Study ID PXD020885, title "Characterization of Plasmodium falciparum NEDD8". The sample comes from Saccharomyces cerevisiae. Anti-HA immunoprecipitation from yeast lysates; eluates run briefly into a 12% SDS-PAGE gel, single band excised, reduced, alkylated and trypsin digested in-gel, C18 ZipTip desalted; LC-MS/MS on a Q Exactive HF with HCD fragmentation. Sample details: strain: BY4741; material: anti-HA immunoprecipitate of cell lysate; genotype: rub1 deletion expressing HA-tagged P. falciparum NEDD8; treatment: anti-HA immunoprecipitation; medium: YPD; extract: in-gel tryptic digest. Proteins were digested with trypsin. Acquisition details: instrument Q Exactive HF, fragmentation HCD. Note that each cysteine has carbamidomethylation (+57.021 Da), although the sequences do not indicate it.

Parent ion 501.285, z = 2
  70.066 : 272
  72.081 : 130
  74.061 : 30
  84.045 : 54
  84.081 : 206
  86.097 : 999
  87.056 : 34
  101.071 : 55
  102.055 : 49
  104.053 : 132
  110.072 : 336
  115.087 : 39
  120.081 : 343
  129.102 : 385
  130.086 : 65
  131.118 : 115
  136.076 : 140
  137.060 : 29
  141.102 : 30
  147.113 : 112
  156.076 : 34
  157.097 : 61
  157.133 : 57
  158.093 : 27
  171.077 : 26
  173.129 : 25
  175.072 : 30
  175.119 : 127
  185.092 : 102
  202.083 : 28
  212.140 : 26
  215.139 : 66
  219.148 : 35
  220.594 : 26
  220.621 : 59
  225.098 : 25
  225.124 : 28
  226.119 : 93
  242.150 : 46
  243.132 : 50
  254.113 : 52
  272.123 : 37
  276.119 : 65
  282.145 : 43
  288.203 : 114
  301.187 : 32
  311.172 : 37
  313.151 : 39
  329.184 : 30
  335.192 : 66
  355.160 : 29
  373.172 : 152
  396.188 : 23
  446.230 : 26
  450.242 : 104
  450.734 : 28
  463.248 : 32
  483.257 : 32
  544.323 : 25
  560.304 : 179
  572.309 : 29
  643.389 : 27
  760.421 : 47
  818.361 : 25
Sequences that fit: {"IQSLPQSTK": 0.99}
PTMs: none
Cleavages seen: 6 of 8
From protein: Adenylate cyclase (CYR1, P08678)
Protein positions: 944-952
Species: Saccharomyces cerevisiae
Precursor neutral mass: 1000.555 Da
Order not shown by the fragments: I1-Q2, S7-T8
Explained peaks:
- immonium P, 70.07
- immonium T, 74.06
- immonium Q-17, 84.05
- immonium K-17, 84.08
- immonium L/I, 86.10
- immonium Q, 101.07
- y1-18, 129.10
- y1-17, 130.09
- y1, 147.11
- b2-17, 225.12
- b2, 242.15
- a3, 301.19
- b3-18, 311.17
- int(PQS), 313.15
- b3, 329.18
- y3, 335.19
- y4-17, 446.23
- y4, 463.25
- y5, 560.30
- y7, 760.42